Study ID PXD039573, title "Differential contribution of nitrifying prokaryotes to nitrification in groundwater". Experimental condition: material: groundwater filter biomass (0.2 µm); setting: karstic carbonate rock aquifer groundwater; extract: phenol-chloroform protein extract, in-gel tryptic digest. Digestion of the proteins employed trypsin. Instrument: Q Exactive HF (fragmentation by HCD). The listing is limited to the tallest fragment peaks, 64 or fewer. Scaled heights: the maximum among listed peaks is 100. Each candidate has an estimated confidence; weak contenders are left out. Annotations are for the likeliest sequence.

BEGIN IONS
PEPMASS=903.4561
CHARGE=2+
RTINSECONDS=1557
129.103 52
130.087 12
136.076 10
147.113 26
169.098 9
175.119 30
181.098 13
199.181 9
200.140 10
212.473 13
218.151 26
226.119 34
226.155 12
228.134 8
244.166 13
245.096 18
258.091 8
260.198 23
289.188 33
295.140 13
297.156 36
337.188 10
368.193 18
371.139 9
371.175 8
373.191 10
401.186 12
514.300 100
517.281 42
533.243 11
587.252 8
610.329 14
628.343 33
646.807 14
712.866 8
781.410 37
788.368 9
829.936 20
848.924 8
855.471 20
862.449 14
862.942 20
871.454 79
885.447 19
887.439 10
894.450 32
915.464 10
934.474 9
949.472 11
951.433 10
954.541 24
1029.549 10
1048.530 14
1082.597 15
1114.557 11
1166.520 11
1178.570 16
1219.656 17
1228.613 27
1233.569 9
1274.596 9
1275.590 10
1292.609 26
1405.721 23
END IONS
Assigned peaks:
147.11 y1 +K
218.15 y2 +A
289.19 y3 +A
514.30 y5 +PQ
628.34 y6 +N
855.47 y8 +NI
954.54 y9 +V
1082.60 y10 +Q
1219.66 y11 +H
610.33 y11^2
1405.72 y13 +GE
781.41 y15^2 +GV
829.94 y16^2 +P
245.10 b2 +M[Oxidation]P
401.19 b4 +GV
587.25 b6 +GE
951.43 b9 +HQV
533.24 b10^2 +N
1178.57 b11 +I
1292.61 b12 +N
646.81 b12^2
129.10 y1-H2O
130.09 y1-NH3
200.14 y2-H2O
181.10 b2-CH4SO
337.19 b4-CH4SO
788.37 b8-CH4SO
887.44 b9-CH4SO
1228.61 b12-CH4SO
1274.60 b12-H2O
1275.59 b12-NH3
373.19 a4
871.45 prec-CH4SO^2
894.45 prec-H2O^2
226.12 PQ internal
228.13 QV internal
297.16 PQA internal
368.19 PQAA internal
What it could be:
1. M[Oxidation]PGVGEHQVNINPQAAK - firm, 98%
Modifications: oxidation on M1; Calculated monoisotopic mass: 1804.8890 Da; Error: +4.8 ppm; Intensity explained: 71%